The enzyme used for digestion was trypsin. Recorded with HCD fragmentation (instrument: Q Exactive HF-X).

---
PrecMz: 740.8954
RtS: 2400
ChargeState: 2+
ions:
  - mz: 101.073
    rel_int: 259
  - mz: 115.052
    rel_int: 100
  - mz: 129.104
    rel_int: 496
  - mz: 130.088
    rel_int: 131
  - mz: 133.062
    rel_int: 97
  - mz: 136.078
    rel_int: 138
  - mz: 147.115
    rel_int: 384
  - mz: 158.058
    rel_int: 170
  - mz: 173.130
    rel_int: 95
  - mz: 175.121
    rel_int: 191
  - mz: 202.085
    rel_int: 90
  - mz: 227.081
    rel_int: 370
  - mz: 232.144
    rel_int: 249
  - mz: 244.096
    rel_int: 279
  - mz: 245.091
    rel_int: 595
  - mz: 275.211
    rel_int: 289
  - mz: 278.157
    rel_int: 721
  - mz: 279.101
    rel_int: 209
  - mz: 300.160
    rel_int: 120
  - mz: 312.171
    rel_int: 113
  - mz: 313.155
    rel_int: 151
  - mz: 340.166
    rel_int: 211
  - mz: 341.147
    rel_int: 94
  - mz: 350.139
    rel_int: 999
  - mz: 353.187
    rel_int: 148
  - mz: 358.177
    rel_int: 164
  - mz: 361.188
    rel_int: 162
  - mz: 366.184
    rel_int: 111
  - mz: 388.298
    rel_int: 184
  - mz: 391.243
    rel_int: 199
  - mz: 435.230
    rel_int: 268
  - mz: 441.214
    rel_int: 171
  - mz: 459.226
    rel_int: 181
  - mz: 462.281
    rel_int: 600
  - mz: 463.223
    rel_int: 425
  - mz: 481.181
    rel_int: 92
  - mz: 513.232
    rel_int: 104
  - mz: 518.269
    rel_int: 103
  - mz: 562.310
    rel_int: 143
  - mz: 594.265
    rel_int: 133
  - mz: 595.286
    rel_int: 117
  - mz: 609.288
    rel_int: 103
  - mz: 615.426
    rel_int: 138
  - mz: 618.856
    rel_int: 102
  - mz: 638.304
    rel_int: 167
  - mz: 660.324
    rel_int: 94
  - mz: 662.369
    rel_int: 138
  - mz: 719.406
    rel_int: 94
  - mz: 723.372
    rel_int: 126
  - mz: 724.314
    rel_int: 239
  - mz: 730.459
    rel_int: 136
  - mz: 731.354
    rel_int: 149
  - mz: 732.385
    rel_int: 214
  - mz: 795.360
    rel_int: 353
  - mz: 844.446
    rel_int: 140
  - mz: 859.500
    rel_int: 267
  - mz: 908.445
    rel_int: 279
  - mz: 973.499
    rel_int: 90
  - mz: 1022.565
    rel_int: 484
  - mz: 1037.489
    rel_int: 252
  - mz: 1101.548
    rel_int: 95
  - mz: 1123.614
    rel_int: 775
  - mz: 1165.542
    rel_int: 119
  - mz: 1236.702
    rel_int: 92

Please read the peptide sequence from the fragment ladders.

The 2+ precursor ion, m/z 740.8954, has neutral mass 1479.776 Da.

y series, C-terminal end first, starting from the mass of water plus a proton (19.018):
y1 147.115: +128.097 = K
y2 275.211: +128.096 = K
y3 388.298: +113.087 = L/I
y5 615.426: +227.128 = tentatively A + R, or L/I + N, or Q + V, order unknown
y6 730.459: +115.033 = D
y7 859.500: +129.041 = E
y8 1022.565: +163.065 = Y
y9 1123.614: +101.049 = T
y10 1236.702: +113.088 = L/I
Spacing between the final y ion and MH+: 244.08 = tentatively D + E, or M(+15.99) + P, order unknown

b fragments, read from the N-terminus, starting with one proton (1.007):
b1 158.058: +157.051 = N with the terminal +43.01
b2 245.091: +87.033 = S
b3 358.177: +113.086 = L/I
b4 459.226: +101.049 = T

From these steps alone: [Carbamyl]-NSLTYED[gap 227.128]LKK. L stands for leucine or isoleucine, which have the same mass.

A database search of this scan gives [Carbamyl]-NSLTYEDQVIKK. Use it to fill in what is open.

The gap of 227.128 is QV, calculated 227.127.
The peptide's calculated mass is 1479.757 Da.

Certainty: 85%
Interpreted peaks:
  147.115 y(1)
  275.211 y(2)
  388.298 y(3)
  615.426 y(5)
  730.459 y(6)
  859.500 y(7)
  1022.565 y(8)
  1123.614 y(9)
  562.310 y(9) 2+
  1236.702 y(10)
  618.856 y(10) 2+
  662.369 y(11) 2+
  158.058 b(1)
  245.091 b(2)
  358.177 b(3)
  459.226 b(4)
  129.104 y(1)-H2O
  130.088 y(1)-NH3
  227.081 b(2)-H2O
  340.166 b(3)-H2O
  341.147 b(3)-NH3
  441.214 b(4)-H2O
  732.385 p-NH3 2+
  101.073 Imm-Q
  136.078 Imm-Y